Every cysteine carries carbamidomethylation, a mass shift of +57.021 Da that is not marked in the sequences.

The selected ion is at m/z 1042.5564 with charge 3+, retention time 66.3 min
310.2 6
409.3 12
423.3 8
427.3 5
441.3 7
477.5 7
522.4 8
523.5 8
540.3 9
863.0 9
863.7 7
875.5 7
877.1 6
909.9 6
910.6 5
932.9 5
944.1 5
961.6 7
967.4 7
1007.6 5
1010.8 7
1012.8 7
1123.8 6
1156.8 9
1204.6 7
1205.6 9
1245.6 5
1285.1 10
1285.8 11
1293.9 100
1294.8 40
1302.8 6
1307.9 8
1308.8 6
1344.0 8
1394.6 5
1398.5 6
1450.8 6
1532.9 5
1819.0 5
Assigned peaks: 1293.9: y24^2, 1285.1: y24-H2O^2 or y24-NH3^2, 863.0: y24^3, 540.3: b5, 523.5: b5-NH3, 1307.9: b12, 423.3: b4-H2O, 522.4: b5-H2O, 875.5: y9, 1204.6: y12, 441.3: b4, 909.9: y17^2, 1308.8: b12 isotope, 1398.5: b26^2, 1819.0: y17, 1245.6: y23^2
First choice: ILLTVPGCPLKDTLREDVTEAATSVDGVR (90%)
Chemical formula: C134H229N37O46S | Calculated monoisotopic mass: 3124.6438 Da | Share of listed intensity explained: 52% | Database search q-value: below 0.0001 | From protein: Iron-sulfur cluster carrier protein (L860_08140, A0A9X5LSM9) | Species: Cutibacterium granulosum

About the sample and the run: The sample was obtained from Cutibacterium granulosum DSM 20700. Proteolysis: trypsin. The spectra come from Orbitrap Fusion Lumos, and fragmentation was by CID. Fragment masses are of low resolution, good to about 0.5 m/z.